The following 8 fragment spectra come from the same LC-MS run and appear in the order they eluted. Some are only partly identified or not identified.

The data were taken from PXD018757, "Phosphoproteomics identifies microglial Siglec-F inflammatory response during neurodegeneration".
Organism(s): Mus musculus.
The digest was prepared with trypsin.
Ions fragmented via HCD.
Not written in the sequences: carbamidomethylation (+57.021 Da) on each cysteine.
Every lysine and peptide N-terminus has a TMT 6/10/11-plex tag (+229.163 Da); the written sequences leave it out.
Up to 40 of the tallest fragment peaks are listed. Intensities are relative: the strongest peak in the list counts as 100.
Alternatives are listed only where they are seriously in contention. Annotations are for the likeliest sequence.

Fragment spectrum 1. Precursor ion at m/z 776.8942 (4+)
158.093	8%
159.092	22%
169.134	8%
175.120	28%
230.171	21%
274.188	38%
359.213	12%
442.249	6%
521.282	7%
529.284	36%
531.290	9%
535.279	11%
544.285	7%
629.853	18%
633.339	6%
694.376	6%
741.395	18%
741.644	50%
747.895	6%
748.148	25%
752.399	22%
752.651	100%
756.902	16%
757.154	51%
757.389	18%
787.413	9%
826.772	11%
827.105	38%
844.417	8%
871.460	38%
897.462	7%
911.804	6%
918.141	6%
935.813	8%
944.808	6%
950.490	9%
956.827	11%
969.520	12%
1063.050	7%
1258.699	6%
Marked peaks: y1 +R 175.120 | y2 +V 274.188 | y4 +QE 531.290 | y6 +PE 757.389 | y7 +S 844.417 | y9 +GK 1258.699 | y9^2 629.853 | y10^2 +E 694.376 | y11^2 +W 787.413 | y13^2 +PA 871.460 | y15^2 +PV 969.520 | y20^3 826.772 | b1 +E 359.213 | y1-NH3 158.093 | b2-H3PO4 442.249 | b3-H3PO4 529.284 | b8-H3PO4^2 535.279 | b10-H3PO4^2 633.339 | precursor-H3PO4^4 752.399 | W immonium 159.092 | tag ion 230.171
Assignment: ET(+79.97)SPTRGEPVPAWEGKSPEQEVR
Match confidence: tentative, 55%
Runners-up: ETS(+79.97)PTRGEPVPAWEGKSPEQEVR (tentative, 45%)
Source protein: Microtubule-associated protein 1A (Map1a, Q9QYR6)

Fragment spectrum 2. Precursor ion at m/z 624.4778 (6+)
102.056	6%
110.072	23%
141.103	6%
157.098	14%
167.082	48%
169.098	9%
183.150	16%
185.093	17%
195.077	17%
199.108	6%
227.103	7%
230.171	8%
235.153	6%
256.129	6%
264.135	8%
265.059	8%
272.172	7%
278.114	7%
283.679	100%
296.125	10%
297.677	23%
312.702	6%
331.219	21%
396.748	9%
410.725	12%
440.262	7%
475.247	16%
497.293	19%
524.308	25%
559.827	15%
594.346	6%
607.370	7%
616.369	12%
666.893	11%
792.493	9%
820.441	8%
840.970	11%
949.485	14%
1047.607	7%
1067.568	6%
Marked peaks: y2 +PR 272.172 | y5^2 +PVR 312.702 | y7 +PA 792.493 | y7^2 396.748 | y8^2 +S 440.262 | y10 +PA 1047.607 | y10^2 524.308 | y11^2 +A 559.827 | y12^2 +L 616.369 | y13^2 +T 666.893 | y16^2 +PNH 840.970 | b1 +T 331.219 | y5-NH3 607.370 | b3-H3PO4 497.293 | b4-H3PO4 594.346 | b6-H3PO4 820.441 | b7-H3PO4 949.485 | internal PAS 256.129 | E immonium 102.056 | H immonium 110.072 | tag ion 230.171
Assignment: TPS(+79.97)PPEEPSPLPSPTAS(+79.97)PNHTLAPASPAPVRPR
Match confidence: doubtful, 30%
Runners-up: TPS(+79.97)PPEEPS(+79.97)PLPSPTASPNHTLAPASPAPVRPR (doubtful, 25%); TPS(+79.97)PPEEPSPLPS(+79.97)PTASPNHTLAPASPAPVRPR (doubtful, 25%)

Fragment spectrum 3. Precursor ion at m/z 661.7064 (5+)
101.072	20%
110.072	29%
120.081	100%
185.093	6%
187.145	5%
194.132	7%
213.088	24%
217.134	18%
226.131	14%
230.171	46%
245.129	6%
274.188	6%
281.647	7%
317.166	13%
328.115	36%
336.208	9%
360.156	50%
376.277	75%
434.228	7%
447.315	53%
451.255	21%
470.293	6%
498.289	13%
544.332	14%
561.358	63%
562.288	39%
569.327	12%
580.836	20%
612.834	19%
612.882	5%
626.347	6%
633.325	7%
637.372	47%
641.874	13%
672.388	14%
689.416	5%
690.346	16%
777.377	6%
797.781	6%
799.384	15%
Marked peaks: y1 +K 376.277 | y2 +A 447.315 | y3 +N 561.358 | y4 +Q 689.416 | b2 +M(+15.99)G 434.228 | b3 +Q 562.288 | b4 +A 633.325 | b5 +G 690.346 | b6 +S 777.377 | y3-NH3 544.332 | y4-NH3 672.388 | b3-CH4SO 498.289 | b4-CH4SO 569.327 | b5-CH4SO 626.347 | b14-H3PO4^2 799.384 | internal PD-CO 185.093 | internal PD 213.088 | internal PF-CO 217.134 | internal PF 245.129 | internal PDD 328.115 | internal PFD 360.156 | Q immonium 101.072 | H immonium 110.072 | F immonium 120.081 | tag ion 230.171
Assignment: M(+15.99)GQAGST(+79.97)ISNSHAQPFDFPDDSQNAK
Match confidence: tentative, 40%
Runners-up: M(+15.99)GQAGSTIS(+79.97)NSHAQPFDFPDDSQNAK (doubtful, 20%); M(+15.99)GQAGSTISNS(+79.97)HAQPFDFPDDSQNAK (doubtful, 20%); M(+15.99)GQAGS(+79.97)TISNSHAQPFDFPDDSQNAK (doubtful, 10%)
Source protein: Gap junction alpha-1 protein (Gja1, P23242)

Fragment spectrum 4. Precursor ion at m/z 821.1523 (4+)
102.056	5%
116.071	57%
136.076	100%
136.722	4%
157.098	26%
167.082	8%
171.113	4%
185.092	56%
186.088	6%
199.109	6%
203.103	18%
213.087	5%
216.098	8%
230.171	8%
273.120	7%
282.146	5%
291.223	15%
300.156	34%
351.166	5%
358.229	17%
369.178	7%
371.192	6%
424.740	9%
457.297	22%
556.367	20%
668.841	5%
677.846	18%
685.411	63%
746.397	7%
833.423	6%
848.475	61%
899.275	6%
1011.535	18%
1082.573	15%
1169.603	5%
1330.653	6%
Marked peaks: y1 +P 116.071 | y2 +S 203.103 | y3 +P 300.156 | b1 +Q 358.229 | b2 +V 457.297 | b3 +V 556.367 | b4 +E 685.411 | b5 +Y 848.475 | b6 +Y 1011.535 | b7 +A 1082.573 | b8 +S 1169.603 | y2-H2O 185.092 | y3-H2O 282.146 | y4-H2O 369.178 | internal GI 171.113 | internal QG 186.088 | internal TP 199.109 | internal SQ 216.098 | internal SQG 273.120 | E immonium 102.056 | Y immonium 136.076 | tag ion 230.171
Assignment: QVVEYYASQGIS(+79.97)PGAPRPSTPAMTPSPSP
Match confidence: doubtful, 30%
Runners-up: QVVEYYASQGISPGAPRPST(+79.97)PAMTPSPSP (doubtful, 25%); QVVEYYASQGISPGAPRPSTPAMT(+79.97)PSPSP (doubtful, 20%); QVVEYYASQGISPGAPRPS(+79.97)TPAMTPSPSP (doubtful, 5%)
Source protein: Copine-6 (Cpne6, Q9Z140)

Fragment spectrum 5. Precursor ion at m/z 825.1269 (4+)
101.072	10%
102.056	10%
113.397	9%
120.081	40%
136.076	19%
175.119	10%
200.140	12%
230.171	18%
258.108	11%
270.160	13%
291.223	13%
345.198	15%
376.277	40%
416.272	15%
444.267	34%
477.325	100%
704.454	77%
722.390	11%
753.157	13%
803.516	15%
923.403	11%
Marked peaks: y1 +K 376.277 | y2 +T 477.325 | y4 +NI 704.454 | y5 +V 803.516 | b1 +D 345.198 | b2 +V 444.267 | a2 416.272 | internal QE 258.108 | Q immonium 101.072 | E immonium 102.056 | F immonium 120.081 | tag ion 230.171
Assignment: DVM(+15.99)SDETNNEETES(+79.97)PSQEFVNITK
Match confidence: tentative, 40%
Runners-up: DVM(+15.99)S(+79.97)DETNNEETESPSQEFVNITK (doubtful, 25%); DVM(+15.99)SDETNNEETESPS(+79.97)QEFVNITK (doubtful, 10%); DVM(+15.99)SDET(+79.97)NNEETESPSQEFVNITK (doubtful, 10%)
Source protein: Microtubule-associated protein 1B (Map1b, P14873)

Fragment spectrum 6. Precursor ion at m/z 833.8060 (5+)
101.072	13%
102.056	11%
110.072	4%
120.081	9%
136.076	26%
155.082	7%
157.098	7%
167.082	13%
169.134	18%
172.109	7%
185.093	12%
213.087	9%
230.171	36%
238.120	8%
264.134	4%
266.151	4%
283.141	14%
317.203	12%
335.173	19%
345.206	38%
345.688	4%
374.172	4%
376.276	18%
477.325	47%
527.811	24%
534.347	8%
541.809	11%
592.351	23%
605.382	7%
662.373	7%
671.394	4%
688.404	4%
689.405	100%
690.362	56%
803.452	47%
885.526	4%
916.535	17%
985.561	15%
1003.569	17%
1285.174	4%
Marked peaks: y1 +K 376.276 | y2 +T 477.325 | y3 +D 592.351 | y4 +P 689.405 | y4^2 345.206 | y6 +PV 885.526 | b1 +S 317.203 | b4 +PFE 690.362 | b5 +I 803.452 | b6 +I 916.535 | b7 +S 1003.569 | y4-H2O 671.394 | b7-H2O 985.561 | a4 662.373 | internal PG 155.082 | internal SP-CO 157.098 | internal SP-H2O 167.082 | internal SP 185.093 | internal PD 213.087 | internal PPA 266.151 | internal PGQ 283.141 | internal PFE 374.172 | Q immonium 101.072 | E immonium 102.056 | F immonium 120.081 | tag ion 230.171
Assignment: SPFEIISPPAS(+79.97)PPEM(+15.99)TGQRVPSAPGQES(+79.97)PVPDTK
Match confidence: tentative, 40%
Runners-up: SPFEIIS(+79.97)PPASPPEM(+15.99)TGQRVPSAPGQES(+79.97)PVPDTK (doubtful, 15%); SPFEIIS(+79.97)PPAS(+79.97)PPEM(+15.99)TGQRVPSAPGQESPVPDTK (doubtful, 10%); SPFEIISPPAS(+79.97)PPEM(+15.99)TGQRVPS(+79.97)APGQESPVPDTK (doubtful, 5%)

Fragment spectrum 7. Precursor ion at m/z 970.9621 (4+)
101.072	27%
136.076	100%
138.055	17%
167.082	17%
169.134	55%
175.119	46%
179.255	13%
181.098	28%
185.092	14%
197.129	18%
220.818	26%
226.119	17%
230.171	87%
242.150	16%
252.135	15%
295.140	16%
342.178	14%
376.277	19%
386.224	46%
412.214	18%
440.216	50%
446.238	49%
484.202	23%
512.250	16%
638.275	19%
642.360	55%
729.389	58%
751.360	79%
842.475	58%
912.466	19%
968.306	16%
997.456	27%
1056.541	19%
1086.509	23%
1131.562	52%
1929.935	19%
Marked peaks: y1 +R 175.119 | y4 +SPS 446.238 | y6 +PV 642.360 | y7 +S 729.389 | y8 +I 842.475 | y11 +SSD 1131.562 | b2 +SS(+79.97) 484.202 | b4 +PG 638.275 | b5 +L 751.360 | b8 +YTA 1086.509 | y3-NH3 342.178 | b2-H3PO4 386.224 | b7-H2O 997.456 | internal SP-H2O 167.082 | internal PV-CO 169.134 | internal SP 185.092 | internal PV 197.129 | internal QP 226.119 | internal LQ 242.150 | internal PVQD 440.216 | Q immonium 101.072 | Y immonium 136.076 | tag ion 230.171
Assignment: SS(+79.97)PGLYTAPVQDSLQPTAVS(+79.97)PTYSSDISPVSPSR
Match confidence: tentative, 45%
Runners-up: SS(+79.97)PGLYTAPVQDS(+79.97)LQPTAVSPTYSSDISPVSPSR (doubtful, 10%); SS(+79.97)PGLYTAPVQDSLQPT(+79.97)AVSPTYSSDISPVSPSR (doubtful, 10%); S(+79.97)SPGLYTAPVQDSLQPTAVS(+79.97)PTYSSDISPVSPSR (doubtful, 5%)

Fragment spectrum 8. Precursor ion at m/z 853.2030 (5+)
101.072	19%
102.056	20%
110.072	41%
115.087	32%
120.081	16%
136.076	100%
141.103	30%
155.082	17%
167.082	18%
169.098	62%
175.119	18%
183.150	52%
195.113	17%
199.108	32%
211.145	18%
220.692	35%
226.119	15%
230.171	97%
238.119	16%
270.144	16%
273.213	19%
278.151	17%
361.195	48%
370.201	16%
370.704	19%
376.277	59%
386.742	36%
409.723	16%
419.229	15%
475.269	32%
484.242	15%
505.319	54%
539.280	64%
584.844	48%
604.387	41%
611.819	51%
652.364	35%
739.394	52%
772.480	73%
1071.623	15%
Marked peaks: y1 +K 376.277 | y2 +E 505.319 | y3 +V 604.387 | y5 +PA 772.480 | y5^2 386.742 | y8 +PTT 1071.623 | y9^2 +P 584.844 | b3 +GHD 539.280 | b3^2 270.144 | b4 +L 652.364 | b5 +S 739.394 | b5^2 370.201 | b7^2 +PL 475.269 | b10^2 +ASD 611.819 | b5-H2O^2 361.195 | b6-H2O^2 409.723 | internal PA-CO 141.103 | internal PA 169.098 | internal PL-CO 183.150 | internal PP 195.113 | internal PT 199.108 | internal PL 211.145 | internal PLASD 484.242 | E immonium 102.056 | H immonium 110.072 | Y immonium 136.076 | tag ion 230.171
Assignment: GHDLSPLASDILTNTS(+79.97)GS(+79.97)MDEGDDYLPPTTPAVEK
Match confidence: doubtful, 15%
Runners-up: GHDLSPLASDILT(+79.97)NTS(+79.97)GSMDEGDDYLPPTTPAVEK (doubtful, 10%); GHDLSPLASDILT(+79.97)NTSGS(+79.97)MDEGDDYLPPTTPAVEK (doubtful, 10%); GHDLSPLASDILTNT(+79.97)SGS(+79.97)MDEGDDYLPPTTPAVEK (doubtful, 10%)